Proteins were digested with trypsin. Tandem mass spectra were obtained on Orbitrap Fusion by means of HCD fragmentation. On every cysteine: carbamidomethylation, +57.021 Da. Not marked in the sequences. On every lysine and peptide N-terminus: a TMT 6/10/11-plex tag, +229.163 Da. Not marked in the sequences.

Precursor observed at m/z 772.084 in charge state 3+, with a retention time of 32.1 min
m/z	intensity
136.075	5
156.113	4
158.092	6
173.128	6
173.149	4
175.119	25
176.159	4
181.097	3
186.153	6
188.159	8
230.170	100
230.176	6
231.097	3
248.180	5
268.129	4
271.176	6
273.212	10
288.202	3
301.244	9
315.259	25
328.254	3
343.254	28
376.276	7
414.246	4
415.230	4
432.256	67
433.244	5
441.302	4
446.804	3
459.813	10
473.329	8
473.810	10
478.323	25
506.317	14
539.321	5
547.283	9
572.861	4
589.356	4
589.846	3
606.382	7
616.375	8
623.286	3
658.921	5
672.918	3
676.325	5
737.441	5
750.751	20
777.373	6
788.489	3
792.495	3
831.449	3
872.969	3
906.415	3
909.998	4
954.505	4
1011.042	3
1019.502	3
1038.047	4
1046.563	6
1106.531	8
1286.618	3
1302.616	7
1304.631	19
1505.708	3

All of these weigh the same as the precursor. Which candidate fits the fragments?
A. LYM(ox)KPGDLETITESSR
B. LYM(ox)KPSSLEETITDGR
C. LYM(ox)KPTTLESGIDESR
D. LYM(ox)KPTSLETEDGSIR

D, sequence LYM(ox)KPTSLETEDGSIR.

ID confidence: secure, 99%
Ions assigned:
136.075,imm Y
158.092,y1-NH3
175.119,y1
230.170,cleaved tag
231.097,internal ET
271.176,y2-NH3
288.202,y2
315.259,a1
343.254,b1
414.246,y4-H2O
415.230,y4-NH3
432.256,y4
478.323,a2
506.317,b2
547.283,y5
589.356,b3-CH4SO
676.325,y6
750.751,p-CH4SO(3+)
777.373,y7
831.449,y13(2+)
906.415,y8
1019.502,y9
1106.531,y10
1286.618,y12-H2O
1304.631,y12